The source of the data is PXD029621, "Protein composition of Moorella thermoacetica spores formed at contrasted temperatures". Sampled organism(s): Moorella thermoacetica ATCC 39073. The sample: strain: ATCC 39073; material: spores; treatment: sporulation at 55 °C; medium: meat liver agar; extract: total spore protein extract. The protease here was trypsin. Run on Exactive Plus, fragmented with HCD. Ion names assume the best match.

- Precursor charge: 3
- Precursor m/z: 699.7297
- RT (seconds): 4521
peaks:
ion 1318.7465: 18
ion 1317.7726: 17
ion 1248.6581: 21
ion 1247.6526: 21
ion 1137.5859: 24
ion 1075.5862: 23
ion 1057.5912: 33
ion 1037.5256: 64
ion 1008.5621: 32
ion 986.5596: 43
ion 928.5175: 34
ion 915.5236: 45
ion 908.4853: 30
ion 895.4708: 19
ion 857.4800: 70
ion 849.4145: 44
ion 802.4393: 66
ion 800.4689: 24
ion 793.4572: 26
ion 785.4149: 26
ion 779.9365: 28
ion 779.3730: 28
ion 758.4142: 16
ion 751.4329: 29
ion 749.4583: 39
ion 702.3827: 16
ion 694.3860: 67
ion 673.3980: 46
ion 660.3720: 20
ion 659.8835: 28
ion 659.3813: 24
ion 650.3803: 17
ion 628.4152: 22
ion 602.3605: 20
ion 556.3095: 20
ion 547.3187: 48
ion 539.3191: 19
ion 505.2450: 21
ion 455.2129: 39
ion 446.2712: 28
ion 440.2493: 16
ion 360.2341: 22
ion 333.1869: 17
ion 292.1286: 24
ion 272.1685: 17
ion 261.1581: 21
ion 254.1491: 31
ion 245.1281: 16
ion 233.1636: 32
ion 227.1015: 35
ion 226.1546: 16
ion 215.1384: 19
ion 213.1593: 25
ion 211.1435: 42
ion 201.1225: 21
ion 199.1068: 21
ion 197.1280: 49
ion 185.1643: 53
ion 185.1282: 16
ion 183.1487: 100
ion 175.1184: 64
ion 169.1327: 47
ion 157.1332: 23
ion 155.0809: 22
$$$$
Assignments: y1+ = 175.1184, y2+ = 360.2341, y4+ = 602.3605, y5+ = 673.3980, y6+ = 802.4393, y7+ = 915.5236, y8+ = 986.5596, y9+ = 1057.5912, y13++ = 779.9365, b2+ = 197.1280, b5+ = 440.2493, b6+ = 539.3191, b8+ = 749.4583, y6-NH3+ = 785.4149, a2+ = 169.1327, internal-PVG = 254.1491
Possible identities:
1. VPVGSVPIYQAAIEAIEK[Carbamidomethyl]R | 85%
PTMs: carbamidomethylation on K18
Formula: C95H157N25O28
Calculated mass: 2096.1630 Da
Explained intensity: 30%
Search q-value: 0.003
Precursor neutral mass: 2096.167 Da
Order taken from the database: V1-P2, V3-S5, P7-I8, Y9-Q10, I16-E17